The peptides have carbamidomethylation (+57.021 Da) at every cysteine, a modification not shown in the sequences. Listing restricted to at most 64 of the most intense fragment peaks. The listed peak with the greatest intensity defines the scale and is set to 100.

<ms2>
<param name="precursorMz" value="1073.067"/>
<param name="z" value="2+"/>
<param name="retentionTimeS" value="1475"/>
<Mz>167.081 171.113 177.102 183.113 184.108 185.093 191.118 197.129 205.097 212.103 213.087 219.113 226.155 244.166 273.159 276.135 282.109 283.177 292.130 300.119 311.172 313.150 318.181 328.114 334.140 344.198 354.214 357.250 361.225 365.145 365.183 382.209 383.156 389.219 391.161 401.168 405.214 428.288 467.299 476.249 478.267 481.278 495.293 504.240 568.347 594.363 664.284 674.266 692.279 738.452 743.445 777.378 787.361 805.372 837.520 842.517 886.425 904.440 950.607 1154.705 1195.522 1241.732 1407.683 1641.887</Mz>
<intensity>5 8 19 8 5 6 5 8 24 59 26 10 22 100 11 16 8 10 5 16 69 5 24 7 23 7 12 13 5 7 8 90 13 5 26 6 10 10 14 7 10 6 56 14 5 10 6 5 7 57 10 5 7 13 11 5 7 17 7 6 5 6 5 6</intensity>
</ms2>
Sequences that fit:
* IGFADPDSTSGFLVPNVAIPK (confidence 0.99)
Formula: C99H153N23O30 | Monoisotopic mass: 2144.1154 Da | Backbone bonds with an ion: 12 of 20
Fragment assignments: 244.166 is y2; 382.209 is PNVA internal; 311.172 is VPN internal; 738.452 is y7; 495.293 is PNVAI internal; 391.161 is GFAD internal; 318.181 is b3; 334.140 is FAD internal; 226.155 is y2-H2O; 276.135 is GFA internal; 300.119 is PDS internal; 357.250 is y3; 837.520 is y8; 405.214 is SGFL internal; 428.288 is y4; 171.113 is b2; 282.109 is PDS-H2O internal; 328.114 is DPD internal; 950.607 is y9; 1241.732 is y12; 1154.705 is y11; 401.168 is PDST internal; 1641.887 is y16; 361.225 is a4; 1407.683 is b14; 1195.522 is b12; 292.130 is SGF internal; 389.219 is b4

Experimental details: Digestion protease: trypsin. MS instrument: Q Exactive | fragmentation: HCD.